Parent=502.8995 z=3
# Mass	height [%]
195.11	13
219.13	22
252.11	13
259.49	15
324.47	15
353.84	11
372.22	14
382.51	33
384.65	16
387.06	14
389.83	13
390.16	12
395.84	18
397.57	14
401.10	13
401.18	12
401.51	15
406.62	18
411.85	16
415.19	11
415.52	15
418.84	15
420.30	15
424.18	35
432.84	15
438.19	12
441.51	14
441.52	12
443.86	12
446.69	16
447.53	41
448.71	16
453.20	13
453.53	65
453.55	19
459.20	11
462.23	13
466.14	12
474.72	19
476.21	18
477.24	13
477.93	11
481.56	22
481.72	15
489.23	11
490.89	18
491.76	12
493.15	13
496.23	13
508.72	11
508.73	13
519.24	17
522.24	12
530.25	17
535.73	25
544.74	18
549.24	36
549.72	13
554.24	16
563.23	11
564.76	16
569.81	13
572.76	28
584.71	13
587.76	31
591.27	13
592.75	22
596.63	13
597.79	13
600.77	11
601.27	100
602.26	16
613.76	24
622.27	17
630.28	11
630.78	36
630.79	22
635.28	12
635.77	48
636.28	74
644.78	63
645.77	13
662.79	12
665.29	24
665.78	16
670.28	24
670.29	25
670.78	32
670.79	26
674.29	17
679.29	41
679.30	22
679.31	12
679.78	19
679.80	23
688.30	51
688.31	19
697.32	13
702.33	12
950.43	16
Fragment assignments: y2+ = 219.13; b2+ = 252.11; b9++ = 508.72; y7-H2O+ = 530.25; b10-NH3++ = 535.73; b11++ = 572.76; b12-NH3++ = 592.75; b12++ = 601.27; b13-H2O++ = 635.77; b13-NH3++ = 636.28; b13++ = 644.78; b14-H2O++ = 679.29; b14-NH3++ = 679.78; b14++ = 688.30; y14-NH3++ = 688.31
Possible peptides:
* NHDNQRGHGAGGSSI - 0.90
PTMs: none | Theoretical neutral mass: 1505.6720 Da | Matched intensity: 27% | Bonds covered: 6 of 14 | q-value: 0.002 | Order not fixed by the main ion series: N1-H2, D3-G9, A10-G11

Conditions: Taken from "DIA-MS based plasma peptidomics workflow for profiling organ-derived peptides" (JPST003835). Species sampled: Mus musculus. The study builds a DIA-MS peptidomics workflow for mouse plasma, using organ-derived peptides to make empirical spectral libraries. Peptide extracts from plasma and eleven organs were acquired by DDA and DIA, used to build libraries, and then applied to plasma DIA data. Conditions of this sample: material: pancreas; extract: endogenous peptide extract. Undigested sample; no protease applied. Acquisition instrument: timsTOF HT.